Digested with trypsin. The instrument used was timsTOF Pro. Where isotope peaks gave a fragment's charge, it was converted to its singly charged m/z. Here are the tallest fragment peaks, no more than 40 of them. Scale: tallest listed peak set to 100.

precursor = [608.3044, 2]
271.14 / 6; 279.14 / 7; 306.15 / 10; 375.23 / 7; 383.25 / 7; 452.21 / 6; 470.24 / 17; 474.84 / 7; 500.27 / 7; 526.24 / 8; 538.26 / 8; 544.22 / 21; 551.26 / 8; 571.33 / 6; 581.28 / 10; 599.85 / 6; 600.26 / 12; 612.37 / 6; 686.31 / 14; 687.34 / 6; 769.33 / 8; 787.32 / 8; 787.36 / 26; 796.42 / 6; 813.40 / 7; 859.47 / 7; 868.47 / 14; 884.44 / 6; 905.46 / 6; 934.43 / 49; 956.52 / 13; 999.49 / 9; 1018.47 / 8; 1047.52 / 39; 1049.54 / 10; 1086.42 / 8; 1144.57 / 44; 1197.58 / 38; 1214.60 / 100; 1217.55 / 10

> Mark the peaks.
{"y4": 470.24, "y6 +SE": 686.31, "y7 +T": 787.36, "y8 +F": 934.43, "y9 +I": 1047.52, "y10 +P": 1144.57, "y5-H2O": 581.28, "b10-H2O++": 526.24}

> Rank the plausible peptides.
APIFTSEHGEK (prob. 99%)

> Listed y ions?
y4, y6, y7, y8, y9 and y10.

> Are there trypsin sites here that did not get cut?
None present.